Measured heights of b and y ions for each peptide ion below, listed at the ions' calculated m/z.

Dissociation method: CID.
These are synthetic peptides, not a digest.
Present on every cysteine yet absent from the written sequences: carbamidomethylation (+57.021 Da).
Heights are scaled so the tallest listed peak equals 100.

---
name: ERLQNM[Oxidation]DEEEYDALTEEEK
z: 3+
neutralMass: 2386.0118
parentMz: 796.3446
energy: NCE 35
ions:
  264.1505: 1  # b4++
  276.1554: 5  # y2
  286.1510: 5  # b2
  318.1478: 1  # y5++
  321.1719: 1  # b5++
  399.2350: 2  # b3
  405.1980: 10  # y3
  410.2083: 1  # y7++
  452.2031: 1  # b7++
  516.7244: 17  # b8++
  527.2936: 11  # b4
  534.2406: 41  # y4
  549.2535: 9  # y9++
  581.2457: 20  # b9++
  613.7748: 5  # y10++
  635.2883: 100  # y5
  641.3365: 4  # b5
  645.7670: 64  # b10++
  678.2961: 4  # y11++
  727.2986: 38  # b11++
  742.8174: 13  # y12++
  748.3723: 53  # y6
  784.8121: 61  # b12++
  788.3719: 21  # b6
  819.4094: 41  # y7
  820.3307: 80  # b13++
  873.8486: 2  # y14++
  876.8727: 92  # b14++
  903.3989: 7  # b7
  927.3965: 51  # b15++
  930.8700: 5  # y15++
  934.4364: 67  # y8
  991.9178: 21  # b16++
  994.8993: 1  # y16++
  1032.4415: 10  # b8
  1051.4413: 9  # y17++
  1097.4998: 42  # y9
  1161.4841: 10  # b9
  1226.5424: 12  # y10
  1290.5266: 11  # b10
  1355.5848: 6  # y11
  1453.5900: 2  # b11
  1484.6274: 1  # y12
  1568.6169: 1  # b12
  1599.6544: 1  # y13
  1639.6541: 1  # b13
  1752.7382: 1  # b14

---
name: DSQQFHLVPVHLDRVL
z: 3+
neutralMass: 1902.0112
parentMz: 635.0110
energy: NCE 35
ions:
  194.1394: 1  # y3++
  203.0663: 2  # b2
  231.1703: 1  # y2
  308.1949: 1  # y5++
  331.1248: 3  # b3
  372.1590: 1  # b6++
  376.7243: 87  # y6++
  387.2714: 14  # y3
  426.2585: 4  # y7++
  428.7010: 3  # b7++
  459.1834: 9  # b4
  474.7849: 83  # y8++
  478.2352: 8  # b8++
  502.2984: 42  # y4
  524.3191: 25  # y9++
  526.7616: 12  # b9++
  576.2958: 5  # b10++
  580.8611: 18  # y10++
  606.2518: 10  # b5
  615.3824: 100  # y5
  644.8253: 26  # b11++
  649.3906: 45  # y11++
  701.3673: 17  # b12++
  722.9248: 50  # y12++
  743.3107: 14  # b6
  752.4413: 67  # y6
  758.8808: 5  # b13++
  786.9541: 24  # y13++
  836.9313: 2  # b14++
  850.9834: 4  # y14++
  851.5098: 19  # y7
  856.3948: 31  # b7
  886.4656: 5  # b15++
  894.4994: 1  # y15++
  948.5625: 72  # y8
  955.4632: 85  # b8
  1047.6310: 11  # y9
  1052.5160: 1  # b9
  1151.5844: 32  # b10
  1160.7150: 3  # y10
  1288.6433: 1  # b11
  1297.7739: 1  # y11

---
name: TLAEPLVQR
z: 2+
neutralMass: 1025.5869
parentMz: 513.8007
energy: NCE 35
ions:
  175.1190: 5  # y1
  215.1390: 25  # b2
  258.1686: 1  # y4++
  286.1761: 11  # b3
  303.1775: 5  # y2
  306.6950: 8  # y5++
  371.2163: 2  # y6++
  402.2459: 3  # y3
  406.7349: 10  # y7++
  415.2187: 36  # b4
  612.3828: 83  # y5
  625.3555: 2  # b6
  724.4240: 4  # b7
  741.4254: 23  # y6
  812.4625: 100  # y7
  852.4825: 2  # b8

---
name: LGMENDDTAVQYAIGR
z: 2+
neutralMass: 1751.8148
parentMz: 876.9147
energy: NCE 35
ions:
  302.1533: 1  # b3
  345.2245: 16  # y3
  416.2616: 35  # y4
  431.1959: 6  # b4
  439.2481: 1  # y8++
  545.2388: 4  # b5
  547.2855: 2  # y10++
  579.3250: 57  # y5
  604.7990: 1  # y11++
  660.2657: 13  # b6
  707.3835: 100  # y6
  726.3417: 3  # y13++
  775.2927: 16  # b7
  791.8619: 10  # y14++
  806.4519: 51  # y7
  820.3727: 4  # y15++
  877.4890: 1  # y8
  947.3775: 12  # b9
  978.5367: 34  # y9
  1046.4459: 27  # b10
  1093.5636: 36  # y10
  1174.5045: 18  # b11
  1208.5906: 24  # y11
  1322.6335: 32  # y12
  1337.5677: 18  # b12
  1408.6050: 13  # b13
  1451.6761: 5  # y13
  1521.6890: 28  # b14
  1578.7104: 3  # b15
  1582.7166: 1  # y14
  1639.7380: 1  # y15

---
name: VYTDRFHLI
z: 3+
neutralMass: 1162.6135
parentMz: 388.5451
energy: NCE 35
ions:
  132.1019: 2  # y1
  245.1860: 2  # y2
  263.1390: 8  # b2
  265.1603: 1  # y4++
  318.1610: 1  # b5++
  343.2108: 3  # y5++
  364.1867: 1  # b3
  382.2449: 14  # y3
  391.6952: 1  # b6++
  400.7243: 1  # y6++
  451.2481: 100  # y7++
  460.2247: 6  # b7++
  479.2137: 1  # b4
  529.3133: 1  # y4
  532.7798: 82  # y8++
  635.3148: 1  # b5
  685.4144: 1  # y5
  782.3832: 1  # b6
  800.4413: 1  # y6
  901.4890: 1  # y7
  919.4421: 1  # b7

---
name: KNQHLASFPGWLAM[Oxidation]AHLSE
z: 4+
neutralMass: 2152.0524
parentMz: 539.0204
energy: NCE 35
ions:
  170.0924: 1  # b4+++
  186.1055: 1  # b3++
  231.4661: 1  # b6+++
  235.0925: 6  # y2
  243.1214: 1  # y4++
  243.1452: 1  # b2
  260.4768: 1  # b7+++
  309.4996: 1  # b8+++
  311.1770: 2  # b5++
  341.8505: 1  # b9+++
  346.6956: 2  # b6++
  348.1765: 7  # y3
  352.1576: 4  # y6++
  371.2037: 2  # b3
  387.6762: 34  # y7++
  390.2116: 1  # b7++
  444.2182: 21  # y8++
  460.5788: 100  # b12+++
  463.7458: 7  # b8++
  484.2578: 68  # b13+++
  485.2354: 18  # y4
  508.2627: 6  # b4
  512.2722: 8  # b9++
  533.2697: 1  # b14+++
  537.2579: 1  # y9++
  540.7829: 1  # b10++
  556.2725: 19  # y5
  594.9592: 2  # y16+++
  602.6350: 13  # b16+++
  614.2950: 2  # y11++
  633.8226: 83  # b11++
  637.6454: 2  # y17+++
  640.3297: 41  # b17+++
  675.6597: 2  # y18+++
  687.8292: 2  # y12++
  690.3646: 64  # b12++
  692.3839: 4  # b6
  703.3079: 36  # y6
  725.8831: 23  # b13++
  731.3452: 1  # y13++
  766.8638: 2  # y14++
  774.3451: 71  # y7
  779.4158: 1  # b7
  799.4008: 4  # b14++
  823.4058: 1  # y15++
  887.4291: 10  # y8
  903.4489: 1  # b16++
  926.4843: 2  # b8
  959.9909: 1  # b17++
  1003.5069: 1  # b18++
  1073.5084: 1  # y9
  1080.5585: 1  # b10
  1130.5299: 1  # y10
  1266.6378: 1  # b11

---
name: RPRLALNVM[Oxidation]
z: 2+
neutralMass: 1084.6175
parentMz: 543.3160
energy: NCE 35
ions:
  166.0532: 10  # y1
  254.1611: 33  # b2
  262.1768: 1  # b4++
  265.1216: 8  # y2
  297.6954: 2  # b5++
  354.2374: 6  # b6++
  379.1646: 3  # y3
  410.2623: 12  # b3
  411.2589: 35  # b7++
  460.7931: 100  # b8++
  465.2655: 3  # y8++
  492.2487: 7  # y4
  523.3463: 4  # b4
  563.2858: 2  # y5
  594.3834: 4  # b5
  676.3698: 4  # y6
  707.4675: 2  # b6
  821.5104: 3  # b7
  832.4709: 29  # y7
  920.5789: 17  # b8
  929.5237: 13  # y8

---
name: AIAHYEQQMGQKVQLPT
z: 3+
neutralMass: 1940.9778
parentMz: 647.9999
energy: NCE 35
ions:
  197.1159: 1  # b4++
  217.1183: 8  # y2
  256.1656: 1  # b3
  330.2024: 3  # y3
  343.1689: 1  # b6++
  343.2158: 1  # y6++
  393.2245: 1  # b4
  407.1981: 1  # b7++
  407.2451: 1  # y7++
  435.7558: 1  # y8++
  458.2609: 1  # y4
  471.2274: 2  # b8++
  501.2761: 1  # y9++
  536.7477: 2  # b9++
  556.2878: 1  # b5
  557.3293: 1  # y5
  565.2584: 2  # b10++
  565.3054: 2  # y10++
  629.2877: 2  # b11++
  629.3347: 2  # y11++
  685.3304: 1  # b6
  685.4243: 1  # y6
  693.3351: 1  # b12++
  693.8559: 1  # y12++
  742.8694: 4  # b13++
  775.3876: 1  # y13++
  806.8987: 21  # b14++
  813.3890: 1  # b7
  813.4828: 1  # y7
  843.9171: 1  # y14++
  863.4407: 100  # b15++
  870.5043: 2  # y8
  879.4356: 1  # y15++
  911.9670: 1  # b16++
  941.4476: 2  # b8
  1001.5448: 1  # y9
  1072.4880: 1  # b9
  1129.5095: 1  # b10
  1129.6034: 1  # y10
  1257.5681: 2  # b11
  1257.6620: 2  # y11
  1385.6631: 1  # b12

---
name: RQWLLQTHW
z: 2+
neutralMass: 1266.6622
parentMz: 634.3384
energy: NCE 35
ions:
  205.0972: 33  # y1
  285.1670: 7  # b2
  286.1348: 2  # y4++
  342.1561: 27  # y2
  349.2108: 2  # b5++
  399.2189: 1  # y6++
  413.2401: 2  # b6++
  443.2037: 18  # y3
  463.7640: 8  # b7++
  471.2463: 5  # b3
  492.2585: 2  # y7++
  532.2934: 100  # b8++
  556.2878: 4  # y8++
  571.2623: 6  # y4
  584.3303: 23  # b4
  684.3464: 27  # y5
  697.4144: 28  # b5
  797.4304: 6  # y6
  825.4730: 48  # b6
  926.5207: 66  # b7
  983.5098: 4  # y7
  1063.5796: 55  # b8
  1111.5684: 2  # y8